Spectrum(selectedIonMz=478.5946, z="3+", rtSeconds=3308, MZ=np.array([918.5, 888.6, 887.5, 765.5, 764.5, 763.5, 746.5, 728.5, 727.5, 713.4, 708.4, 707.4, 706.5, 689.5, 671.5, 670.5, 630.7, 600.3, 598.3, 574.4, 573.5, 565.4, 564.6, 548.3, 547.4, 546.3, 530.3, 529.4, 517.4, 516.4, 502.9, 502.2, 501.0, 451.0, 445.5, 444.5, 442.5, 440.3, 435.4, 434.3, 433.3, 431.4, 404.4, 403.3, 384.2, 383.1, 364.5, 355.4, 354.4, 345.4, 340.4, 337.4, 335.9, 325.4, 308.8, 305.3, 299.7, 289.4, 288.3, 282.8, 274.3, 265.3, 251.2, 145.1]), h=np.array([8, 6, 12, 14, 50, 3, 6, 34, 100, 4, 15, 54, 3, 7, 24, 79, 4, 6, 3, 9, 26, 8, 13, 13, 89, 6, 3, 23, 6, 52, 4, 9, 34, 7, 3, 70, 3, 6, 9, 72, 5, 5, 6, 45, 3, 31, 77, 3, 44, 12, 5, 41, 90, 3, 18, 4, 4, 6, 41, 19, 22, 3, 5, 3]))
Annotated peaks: y2 = 288.3; y3 = 403.3; y4 = 516.4; y5 = 573.5; y6 = 670.5; y6^2+ = 335.9; y7 = 727.5; y7^2+ = 364.5; y8 = 887.5; y8^2+ = 444.5; y9^2+ = 501.0; b1 = 434.3; b2 = 547.4; b2^2+ = 274.3; b3 = 707.4; b4 = 764.5; b5^2+ = 431.4; b6 = 918.5; b2-18 = 529.4; b3-18 = 689.5; b4-18 = 746.5; y3 isotope = 404.4; b1 isotope = 435.4; y4 isotope = 517.4; b2-18 isotope = 530.3; b2 isotope = 548.3; y5 isotope = 574.4; y6 isotope = 671.5; b3 isotope = 708.4; y7 isotope = 728.5; b4 isotope = 765.5; y8 isotope = 888.6
Top hit: [+304.2054]-EIC[+57.0215]GPGIDIR
Confidence: confident, 99%
Mods: an iTRAQ 8-plex tag on the N-terminus and carbamidomethylation on C3; Theoretical neutral mass: 1432.7651 Da; Precursor error: -2.2 ppm; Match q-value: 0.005; Cleavage: one end was not made by the enzyme; Stretches of unproven order: I9-R10

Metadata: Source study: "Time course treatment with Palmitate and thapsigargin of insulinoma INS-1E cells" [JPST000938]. This sample is of Rattus rattus origin. Digestion: trypsin. Instrument: LTQ Orbitrap Velos, CID. Fragment masses are of low resolution, good to about 0.5 m/z.